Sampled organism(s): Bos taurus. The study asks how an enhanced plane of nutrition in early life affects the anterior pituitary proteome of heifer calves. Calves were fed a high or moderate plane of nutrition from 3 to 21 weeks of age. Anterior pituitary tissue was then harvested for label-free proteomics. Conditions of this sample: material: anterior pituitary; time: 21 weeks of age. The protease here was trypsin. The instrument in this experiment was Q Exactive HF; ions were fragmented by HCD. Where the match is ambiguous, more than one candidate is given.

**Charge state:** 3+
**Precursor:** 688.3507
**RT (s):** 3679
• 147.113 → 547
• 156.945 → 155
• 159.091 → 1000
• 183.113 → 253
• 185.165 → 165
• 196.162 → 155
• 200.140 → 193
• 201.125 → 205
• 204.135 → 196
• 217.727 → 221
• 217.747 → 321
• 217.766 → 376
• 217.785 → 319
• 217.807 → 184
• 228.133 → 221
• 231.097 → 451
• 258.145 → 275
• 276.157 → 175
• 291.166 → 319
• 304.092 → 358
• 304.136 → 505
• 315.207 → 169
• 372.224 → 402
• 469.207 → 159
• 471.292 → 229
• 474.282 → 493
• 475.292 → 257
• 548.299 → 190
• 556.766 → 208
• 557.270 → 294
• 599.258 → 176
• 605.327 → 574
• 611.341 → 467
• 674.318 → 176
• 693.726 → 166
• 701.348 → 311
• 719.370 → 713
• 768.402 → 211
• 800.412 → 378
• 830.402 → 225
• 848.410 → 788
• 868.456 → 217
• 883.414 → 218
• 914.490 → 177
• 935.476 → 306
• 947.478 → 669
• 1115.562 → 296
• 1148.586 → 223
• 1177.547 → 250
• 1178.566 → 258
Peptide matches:
1. QKGPDFLVTEVENGGSLGSK with an M+1 precursor (prob. 0.90)
Elemental formula: C89H144N24O32
Calculated mass: 2061.0378 Da
Order not shown by the fragments: Q1-V8, T9-E10, G15-L17, G18-S19
Peak annotations:
ion	m/z
y1	147.113
GSL internal	258.145
y3	291.166
y6	548.299
y7	605.327
y8-H2O	701.348
y8	719.370
b7-H2O	768.402
y9-H2O	830.402
y9	848.410
b8-NH3	868.456
y10	947.478
b10	1115.562
y12	1177.547